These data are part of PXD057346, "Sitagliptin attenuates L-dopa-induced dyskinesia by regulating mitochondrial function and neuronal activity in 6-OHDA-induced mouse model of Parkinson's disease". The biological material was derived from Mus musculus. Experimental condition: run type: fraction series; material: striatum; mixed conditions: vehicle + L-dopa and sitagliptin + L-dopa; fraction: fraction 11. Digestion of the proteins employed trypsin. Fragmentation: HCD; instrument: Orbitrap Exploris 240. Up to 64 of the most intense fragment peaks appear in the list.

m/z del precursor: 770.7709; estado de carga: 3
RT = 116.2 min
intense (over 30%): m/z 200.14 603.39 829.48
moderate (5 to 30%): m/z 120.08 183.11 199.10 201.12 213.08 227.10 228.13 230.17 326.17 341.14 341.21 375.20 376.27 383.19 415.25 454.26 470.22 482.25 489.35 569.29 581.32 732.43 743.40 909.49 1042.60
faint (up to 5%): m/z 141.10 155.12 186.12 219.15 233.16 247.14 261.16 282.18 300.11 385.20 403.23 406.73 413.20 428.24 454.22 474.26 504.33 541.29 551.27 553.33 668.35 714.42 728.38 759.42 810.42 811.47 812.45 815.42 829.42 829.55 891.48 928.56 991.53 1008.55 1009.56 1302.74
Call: NLISPDLGVVFLNVPENLK[+229.1629]
Conf.: high
Also possible: none
Elemental formula: C104[13C]4H177N24[15N]O30
Theoretical neutral mass: 2309.3198 Da
Share of listed intensity explained: 88%
Bonds covered: 13 of 18
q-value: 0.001
Taxon: Mus musculus
Precursor neutral mass: 2309.291 Da
Labelled peaks: 120.08 [F immonium]; 183.11 [int(IS-18)]; 199.10 [int(PE-28)]; 200.14 [a2]; 201.12 [int(IS)]; 213.08 [int(PD)]; 219.15 [int(VF-28)]; 227.10 [int(PE)]; 228.13 [b2]; 230.17 [intact tag]; 233.16 [int(FL-28)]; 247.14 [int(VF)]; 261.16 [int(FL)]; 300.11 [int(SPD)]; 326.17 [int(PDL)]; 341.14 [int(PEN)]; 341.21 [b3]; 375.20 [int(FLN)]; 376.27 [y1]; 383.19 [int(PDLG)]; 385.20 [int(DLGV)]; 403.23 [int(GVVF)]; 406.73 [y5-17(2+)]; 413.20 [int(ISPD)]; 415.25 [y5(2+)]; 428.24 [b4]; 454.22 [int(PENL)]; 474.26 [int(VFLN)]; 482.25 [int(PDLGV)]; 489.35 [y2]; 581.32 [int(PDLGVV)]; 603.39 [y3]; 714.42 [y4-18]; 732.43 [y4]; 810.42 [b8]; 811.47 [y5-18]; 812.45 [y5-17]; 829.48 [y5]; 891.48 [b9-18]; 909.49 [b9]; 928.56 [y6]; 991.53 [b10-17]; 1008.55 [b10]; 1009.56 [b10 iso1]; 1042.60 [y7]; 1302.74 [y9]